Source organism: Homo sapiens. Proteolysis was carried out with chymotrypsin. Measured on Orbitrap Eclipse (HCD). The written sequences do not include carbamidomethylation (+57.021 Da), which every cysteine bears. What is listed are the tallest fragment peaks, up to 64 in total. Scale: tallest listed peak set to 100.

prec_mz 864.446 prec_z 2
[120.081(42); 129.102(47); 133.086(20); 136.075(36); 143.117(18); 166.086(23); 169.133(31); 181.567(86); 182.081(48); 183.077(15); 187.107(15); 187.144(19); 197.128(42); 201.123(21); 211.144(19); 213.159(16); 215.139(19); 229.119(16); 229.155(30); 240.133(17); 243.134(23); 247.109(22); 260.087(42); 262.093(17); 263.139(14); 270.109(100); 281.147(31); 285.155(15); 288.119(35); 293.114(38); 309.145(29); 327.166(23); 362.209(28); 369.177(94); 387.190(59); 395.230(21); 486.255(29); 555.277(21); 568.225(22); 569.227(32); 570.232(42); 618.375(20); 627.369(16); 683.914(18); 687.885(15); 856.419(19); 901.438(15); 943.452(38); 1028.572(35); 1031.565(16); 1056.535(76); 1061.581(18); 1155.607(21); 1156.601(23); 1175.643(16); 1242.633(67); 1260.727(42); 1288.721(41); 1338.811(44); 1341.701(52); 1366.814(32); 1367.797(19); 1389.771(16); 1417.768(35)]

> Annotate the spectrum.
120.081 is immonium F, 136.075 is immonium Y, 182.081 is y1, 183.077 is b2-H2O, 187.107 is internal-SV, 201.123 is internal-IS, 213.159 is internal-VI, 215.139 is internal-LE-CO, 243.134 is internal-LE, 270.109 is b3-H2O, 288.119 is b3, 293.114 is y2-H2O, 369.177 is b4-H2O, 387.190 is b4, 486.255 is b5, 555.277 is b6-H2O, 856.419 is y6, 943.452 is y7, 1028.572 is b10, 1056.535 is y8, 1155.607 is y9, 1156.601 is y9 isotope, 1175.643 is b11, 1242.633 is y10, 1260.727 is a12, 1288.721 is b12, 1341.701 is y11, 1389.771 is a13, 1417.768 is b13

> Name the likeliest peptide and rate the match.
[Acetyl]-SASVVSVISRFLEEY [99%]

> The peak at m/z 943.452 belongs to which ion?
The peak at m/z 943.452 comes from y7, that is, the last 7 residues (SRFLEEY), charge 1+.

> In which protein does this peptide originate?
Dolichyl-diphosphooligosaccharide--protein glycosyltransferase subunit DAD1 (DAD1, P61803), residues 2 to 16.